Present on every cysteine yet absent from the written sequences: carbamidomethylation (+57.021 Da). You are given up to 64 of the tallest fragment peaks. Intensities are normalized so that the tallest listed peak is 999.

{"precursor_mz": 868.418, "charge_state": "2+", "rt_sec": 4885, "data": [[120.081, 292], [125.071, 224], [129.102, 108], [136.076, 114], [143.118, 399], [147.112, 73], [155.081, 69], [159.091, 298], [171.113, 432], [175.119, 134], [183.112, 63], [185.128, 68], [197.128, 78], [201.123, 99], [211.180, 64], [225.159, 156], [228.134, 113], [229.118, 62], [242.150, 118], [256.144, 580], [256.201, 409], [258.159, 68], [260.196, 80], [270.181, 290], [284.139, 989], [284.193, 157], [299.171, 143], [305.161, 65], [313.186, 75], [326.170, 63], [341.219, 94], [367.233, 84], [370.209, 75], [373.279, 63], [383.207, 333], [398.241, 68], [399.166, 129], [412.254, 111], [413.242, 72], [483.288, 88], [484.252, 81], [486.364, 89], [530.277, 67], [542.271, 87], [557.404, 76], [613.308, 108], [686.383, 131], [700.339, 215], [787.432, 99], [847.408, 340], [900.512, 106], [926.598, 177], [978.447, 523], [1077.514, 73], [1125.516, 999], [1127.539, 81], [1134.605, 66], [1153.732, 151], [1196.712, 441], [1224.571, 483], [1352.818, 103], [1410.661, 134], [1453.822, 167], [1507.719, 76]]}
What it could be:
1) LDPWVFMFSAGYRF (0.99)
Modifications: none
Chemical formula: C86H114N18O19S
Explained intensity: 34%
Cleavages seen: 8 of 13
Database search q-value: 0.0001
Protein: Outer membrane protein W (ompW, P0A915)
Protein positions: 199-212
Species: Escherichia coli
Precursor neutral mass: 1734.821 Da
Peak annotations:
- 542.271: y4
- 613.308: y5
- 700.339: y6
- 847.408: y7
- 978.447: y8
- 1125.516: y9
- 1410.661: y11
- 1507.719: y12
- 229.118: b2
- 326.170: b3
- 305.161: y2-NH3
- 201.123: a2
- 383.207: int. PWV
- 399.166: int. DPW
- 530.277: int. PWVF
- 120.081: immonium F
- 136.076: immonium Y
- 159.091: immonium W

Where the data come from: Material from Escherichia coli was analysed. The peptides come from proteins digested with trypsin. MS/MS on Q Exactive, fragmentation by HCD.